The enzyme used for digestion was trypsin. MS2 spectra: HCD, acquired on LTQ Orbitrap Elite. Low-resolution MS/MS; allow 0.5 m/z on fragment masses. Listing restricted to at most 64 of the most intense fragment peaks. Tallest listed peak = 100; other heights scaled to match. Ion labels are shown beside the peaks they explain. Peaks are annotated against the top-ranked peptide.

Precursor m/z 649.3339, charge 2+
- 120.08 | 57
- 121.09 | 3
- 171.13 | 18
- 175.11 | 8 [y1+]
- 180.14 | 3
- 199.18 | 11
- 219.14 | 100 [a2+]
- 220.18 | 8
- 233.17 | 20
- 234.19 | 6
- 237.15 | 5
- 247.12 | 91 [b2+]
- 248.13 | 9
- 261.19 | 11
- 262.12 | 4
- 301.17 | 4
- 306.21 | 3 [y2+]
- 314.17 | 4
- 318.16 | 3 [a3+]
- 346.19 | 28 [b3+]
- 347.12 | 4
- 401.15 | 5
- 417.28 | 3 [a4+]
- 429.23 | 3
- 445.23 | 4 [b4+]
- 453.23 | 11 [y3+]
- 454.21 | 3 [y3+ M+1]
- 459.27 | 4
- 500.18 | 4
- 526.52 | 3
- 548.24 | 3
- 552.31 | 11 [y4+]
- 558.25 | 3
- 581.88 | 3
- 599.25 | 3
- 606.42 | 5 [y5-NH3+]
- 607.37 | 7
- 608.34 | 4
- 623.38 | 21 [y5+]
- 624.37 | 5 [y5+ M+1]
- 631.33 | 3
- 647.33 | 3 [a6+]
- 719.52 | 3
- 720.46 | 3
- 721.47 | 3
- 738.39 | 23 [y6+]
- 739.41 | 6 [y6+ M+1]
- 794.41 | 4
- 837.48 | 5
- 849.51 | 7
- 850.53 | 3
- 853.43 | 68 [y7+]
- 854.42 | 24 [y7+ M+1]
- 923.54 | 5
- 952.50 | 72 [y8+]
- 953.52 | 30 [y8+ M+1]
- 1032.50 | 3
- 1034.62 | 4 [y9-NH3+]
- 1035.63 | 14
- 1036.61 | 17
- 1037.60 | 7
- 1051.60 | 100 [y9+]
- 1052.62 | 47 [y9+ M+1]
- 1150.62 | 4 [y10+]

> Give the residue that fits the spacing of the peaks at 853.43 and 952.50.
Gap 99.07: valine (V), residue mass 99.07.

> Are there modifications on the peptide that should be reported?
No, none to report.

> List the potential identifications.
FVVVDDAVFMR
Reliability: 99%
Alternatives: none

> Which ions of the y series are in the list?
y1, y2, y3, y4, y5, y6, y7, y8, y9 and y10.

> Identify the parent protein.
Stage 0 sporulation protein A homolog (Ccel_1794, B8I301, Ruminiclostridium cellulolyticum), residues 6 to 16.

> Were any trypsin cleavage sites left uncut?
Missed cleavages: none.